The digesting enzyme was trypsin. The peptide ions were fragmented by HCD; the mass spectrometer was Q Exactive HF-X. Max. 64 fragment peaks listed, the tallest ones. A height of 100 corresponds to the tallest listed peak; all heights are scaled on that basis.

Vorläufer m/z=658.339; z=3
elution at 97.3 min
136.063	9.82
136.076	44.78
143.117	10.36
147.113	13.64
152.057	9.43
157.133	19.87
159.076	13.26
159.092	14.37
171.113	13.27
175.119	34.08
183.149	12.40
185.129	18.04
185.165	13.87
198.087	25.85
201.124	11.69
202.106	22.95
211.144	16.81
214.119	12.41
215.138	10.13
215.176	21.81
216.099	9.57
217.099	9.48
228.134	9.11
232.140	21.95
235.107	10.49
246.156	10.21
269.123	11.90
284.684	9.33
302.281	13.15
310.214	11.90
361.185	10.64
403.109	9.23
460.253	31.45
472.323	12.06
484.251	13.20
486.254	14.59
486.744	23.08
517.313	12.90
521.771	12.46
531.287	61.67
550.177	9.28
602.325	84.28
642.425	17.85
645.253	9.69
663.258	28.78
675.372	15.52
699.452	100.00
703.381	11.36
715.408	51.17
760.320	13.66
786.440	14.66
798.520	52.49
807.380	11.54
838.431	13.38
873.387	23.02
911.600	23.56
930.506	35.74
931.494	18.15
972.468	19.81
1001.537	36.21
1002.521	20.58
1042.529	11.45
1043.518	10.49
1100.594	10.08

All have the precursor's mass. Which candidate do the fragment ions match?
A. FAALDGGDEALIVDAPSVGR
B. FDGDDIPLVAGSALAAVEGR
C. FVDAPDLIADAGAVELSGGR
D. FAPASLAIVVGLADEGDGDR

B, sequence FDGDDIPLVAGSALAAVEGR.

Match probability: 99%
Fragment matches:
- 175.119: y1
- 198.087: int AGS-H2O
- 216.099: int AGS
- 228.134: int VAG
- 232.140: y2
- 235.107: a2
- 310.214: int PLV
- 361.185: y3
- 403.109: int DGDD
- 460.253: y4
- 531.287: y5
- 550.177: b5
- 602.325: y6
- 645.253: b6-H2O
- 663.258: b6
- 715.408: y7
- 760.320: b7
- 786.440: y8
- 873.387: b8
- 930.506: y10
- 972.468: b9
- 1001.537: y11
- 1043.518: b10
- 1100.594: y12